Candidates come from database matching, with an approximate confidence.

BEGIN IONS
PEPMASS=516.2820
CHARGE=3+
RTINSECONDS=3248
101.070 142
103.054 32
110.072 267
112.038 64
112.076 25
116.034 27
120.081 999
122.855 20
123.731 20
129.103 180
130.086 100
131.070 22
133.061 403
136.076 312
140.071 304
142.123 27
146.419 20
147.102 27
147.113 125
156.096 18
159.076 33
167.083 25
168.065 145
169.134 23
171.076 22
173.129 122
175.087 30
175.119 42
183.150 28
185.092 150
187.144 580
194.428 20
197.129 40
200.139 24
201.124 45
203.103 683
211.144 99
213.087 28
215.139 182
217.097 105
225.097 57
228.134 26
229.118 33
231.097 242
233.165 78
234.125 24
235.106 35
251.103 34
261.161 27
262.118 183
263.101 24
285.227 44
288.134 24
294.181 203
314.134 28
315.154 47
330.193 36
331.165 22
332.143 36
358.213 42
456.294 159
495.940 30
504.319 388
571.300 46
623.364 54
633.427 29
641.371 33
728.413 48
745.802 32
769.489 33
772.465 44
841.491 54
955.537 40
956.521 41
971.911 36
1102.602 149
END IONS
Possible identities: {"TETIFNLSHPLFK": 0.99}
Mods: none; Elemental formula: C73H111N17O20; Theoretical neutral mass: 1545.8191 Da; Precursor mass error: +3.3 ppm; Share of listed intensity explained: 64%; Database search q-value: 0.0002; Observed mass: 1545.824 Da; Order taken from the database: T1-E2, P10-L11
Annotated peaks:
* 110.07 = Imm-H
* 120.08 = Imm-F
* 129.10 = y_1-H2O
* 130.09 = y_1-NH3
* 147.11 = y_1
* 173.13 = internal LS-CO
* 183.15 = internal PL-CO
* 187.14 = internal TI-CO
* 197.13 = internal TI-H2O
* 200.14 = internal NL-CO
* 201.12 = internal LS
* 203.10 = a_2
* 211.14 = internal PL
* 213.09 = b_2-H2O
* 215.14 = internal TI
* 225.10 = internal SH
* 228.13 = internal NL
* 231.10 = b_2
* 233.17 = internal IF-CO
* 234.13 = internal FN-CO
* 261.16 = internal IF
* 262.12 = internal FN
* 294.18 = y_2
* 314.13 = b_3-H2O
* 332.14 = b_3
* 358.21 = internal PLF
* 504.32 = y_4
* 641.37 = y_5
* 728.41 = y_6
* 841.49 = y_7
* 955.54 = y_8
* 1102.60 = y_9

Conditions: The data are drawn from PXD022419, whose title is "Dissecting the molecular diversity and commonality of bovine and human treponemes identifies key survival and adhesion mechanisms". Experimental condition: organism: Treponema pedis; material: cell pellet. The digest was prepared with trypsin. Instrument of acquisition: Q Exactive.